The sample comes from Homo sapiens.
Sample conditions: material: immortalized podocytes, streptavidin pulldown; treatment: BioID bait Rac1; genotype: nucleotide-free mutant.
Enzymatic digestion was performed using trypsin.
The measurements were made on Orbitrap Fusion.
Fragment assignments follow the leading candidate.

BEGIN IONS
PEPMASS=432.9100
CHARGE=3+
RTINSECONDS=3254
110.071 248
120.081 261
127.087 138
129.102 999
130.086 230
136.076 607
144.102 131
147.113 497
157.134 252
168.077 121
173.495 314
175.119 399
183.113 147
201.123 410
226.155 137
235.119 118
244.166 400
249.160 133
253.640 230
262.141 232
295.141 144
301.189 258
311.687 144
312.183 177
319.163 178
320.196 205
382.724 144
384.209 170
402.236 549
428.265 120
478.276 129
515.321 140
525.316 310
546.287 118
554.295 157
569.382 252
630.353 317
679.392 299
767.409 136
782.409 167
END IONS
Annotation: y1 (147.113), y2 (244.166), y3 (301.189), y4 (402.236), y5 (515.321), y6 (630.353), b5 (554.295), b7 (782.409), y1-H2O (129.102), y1-NH3 (130.086), y2-H2O (226.155), y5-H2O²⁺ (249.160)
Likeliest peptide: [+27.9949]-GKKPDIDITGPK
Conf.: favoured
Close rivals: GK[+27.9949]KPDIDITGPK [outside chance]